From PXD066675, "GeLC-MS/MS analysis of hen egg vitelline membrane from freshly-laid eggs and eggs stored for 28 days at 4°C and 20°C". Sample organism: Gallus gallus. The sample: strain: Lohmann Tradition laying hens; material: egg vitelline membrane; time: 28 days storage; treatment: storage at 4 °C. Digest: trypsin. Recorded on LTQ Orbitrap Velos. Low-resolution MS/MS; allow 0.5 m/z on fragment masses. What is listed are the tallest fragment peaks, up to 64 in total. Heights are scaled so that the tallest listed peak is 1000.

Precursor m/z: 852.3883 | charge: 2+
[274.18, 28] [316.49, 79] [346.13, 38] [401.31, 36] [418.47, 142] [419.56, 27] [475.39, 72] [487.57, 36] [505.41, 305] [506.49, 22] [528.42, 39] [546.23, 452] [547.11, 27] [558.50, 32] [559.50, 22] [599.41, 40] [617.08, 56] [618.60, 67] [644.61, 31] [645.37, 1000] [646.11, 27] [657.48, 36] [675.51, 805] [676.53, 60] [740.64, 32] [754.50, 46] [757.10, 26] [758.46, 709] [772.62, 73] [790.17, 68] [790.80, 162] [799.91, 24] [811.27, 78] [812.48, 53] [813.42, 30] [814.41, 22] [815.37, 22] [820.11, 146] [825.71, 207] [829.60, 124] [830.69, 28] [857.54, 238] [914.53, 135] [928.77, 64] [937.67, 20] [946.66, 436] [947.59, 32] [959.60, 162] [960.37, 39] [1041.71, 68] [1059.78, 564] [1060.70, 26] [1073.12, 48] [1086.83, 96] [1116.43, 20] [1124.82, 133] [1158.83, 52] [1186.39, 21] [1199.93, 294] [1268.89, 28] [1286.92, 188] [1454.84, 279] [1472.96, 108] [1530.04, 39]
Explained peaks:
418.47 → y3
505.41 → y4
618.60 → y5
675.51 → y6
790.80 → y7
946.66 → y9
1059.78 → y10
1158.83 → y11
346.13 → b3
475.39 → b4
546.23 → b5
645.37 → b6
758.46 → b7
857.54 → b8
914.53 → b9
1086.83 → b11
1199.93 → b12
1286.92 → b13
1472.96 → b14
1530.04 → b15
401.31 → y3-NH3
487.57 → y4-H2O
657.48 → y6-H2O
928.77 → y9-H2O
1041.71 → y10-H2O
528.42 → b5-H2O
740.64 → b7-H2O
1268.89 → b13-H2O
1454.84 → b14-H2O
829.60 → y8-H2O or a8
419.56 → y3 isotope
506.49 → y4 isotope
547.11 → b5 isotope
676.53 → y6 isotope
947.59 → y9 isotope
1060.70 → y10 isotope
First choice: C(pyrocam)SDEAVLVGDGLSWGR
Match probability: 0.70
Close rivals: something else (0.30)
Precursor neutral mass: 1702.762 Da